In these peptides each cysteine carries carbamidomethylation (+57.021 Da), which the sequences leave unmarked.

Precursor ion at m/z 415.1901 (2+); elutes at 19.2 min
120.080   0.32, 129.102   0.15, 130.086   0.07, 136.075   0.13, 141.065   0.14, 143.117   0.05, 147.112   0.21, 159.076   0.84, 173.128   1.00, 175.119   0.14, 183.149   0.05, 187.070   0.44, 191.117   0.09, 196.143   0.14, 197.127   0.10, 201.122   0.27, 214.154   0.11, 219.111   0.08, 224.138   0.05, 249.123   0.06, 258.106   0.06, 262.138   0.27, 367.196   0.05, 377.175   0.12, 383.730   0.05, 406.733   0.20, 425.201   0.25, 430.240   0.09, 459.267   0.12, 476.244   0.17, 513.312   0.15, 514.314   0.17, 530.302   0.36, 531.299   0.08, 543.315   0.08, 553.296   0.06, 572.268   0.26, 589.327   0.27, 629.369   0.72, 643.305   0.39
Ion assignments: y1 +K at 147.112, y2 +D at 262.138, y3 +Y at 425.201, y4 +F at 572.268, y5 +A at 643.305, b2 +DA at 187.070, b3 +A at 258.106, y1-H2O at 129.102, y1-NH3 at 130.086, a2 at 159.076, F immonium at 120.080, Y immonium at 136.075
Proposed peptides:
1) DAAFYDK | 0.99
Precursor mass error: +0.3 ppm
Explained intensity: 41%
Bonds covered: 5 of 6
Protein: Protein LSM14 homolog car-1 (car-1, Q9XW17)
Residues: 225-231
Taxon: Caenorhabditis elegans
Observed mass: 828.366 Da
Residues whose order the peaks leave open: D1-A2

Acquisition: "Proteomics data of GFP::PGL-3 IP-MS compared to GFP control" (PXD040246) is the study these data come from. Biological source: Caenorhabditis elegans. Conditions of this sample: material: embryos; treatment: heat stress (26 °C); extract: GFP-Trap immunoprecipitation. The peptides result from digestion with trypsin. Which instrument and fragmentation? Orbitrap Exploris 480 and HCD.